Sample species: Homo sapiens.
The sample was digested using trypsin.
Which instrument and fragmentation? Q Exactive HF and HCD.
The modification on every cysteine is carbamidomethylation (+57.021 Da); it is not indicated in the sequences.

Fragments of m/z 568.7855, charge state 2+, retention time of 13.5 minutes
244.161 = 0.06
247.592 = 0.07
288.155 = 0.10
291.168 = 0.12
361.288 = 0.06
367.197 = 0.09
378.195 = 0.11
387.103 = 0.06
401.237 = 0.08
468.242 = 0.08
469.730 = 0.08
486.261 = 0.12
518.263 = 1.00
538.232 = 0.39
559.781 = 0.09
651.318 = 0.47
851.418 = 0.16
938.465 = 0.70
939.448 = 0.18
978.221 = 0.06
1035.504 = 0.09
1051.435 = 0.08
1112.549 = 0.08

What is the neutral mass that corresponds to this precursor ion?
1135.556 Da [(m/z − 1.00728) × 2].

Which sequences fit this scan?
TPSK[Lactyl]LCSGSK
Confidence: strong, 90%

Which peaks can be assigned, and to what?
288.155,internal SK[Lactyl]
291.168,y_3+
378.195,y_4+
468.242,b_4-H2O+
469.730,y_8++
486.261,b_4+
518.263,y_9++
538.232,y_5+
559.781,prec-H2O++
651.318,y_6+
851.418,y_7+
938.465,y_8+
1035.504,y_9+

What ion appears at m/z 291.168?
The ion observed at m/z 291.168 is y_3+. It represents the last 3 residues (GSK), charge 1+.

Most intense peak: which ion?
The annotation at m/z 518.263 is y_9++, which stands for the last 9 residues (PSKLCSGSK), charge 2+.

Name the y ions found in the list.
y3, y4, y5, y6, y7, y8 and y9.

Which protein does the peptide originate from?
RNA-binding protein 27 (RBM27, Q9P2N5), residues 796 to 805.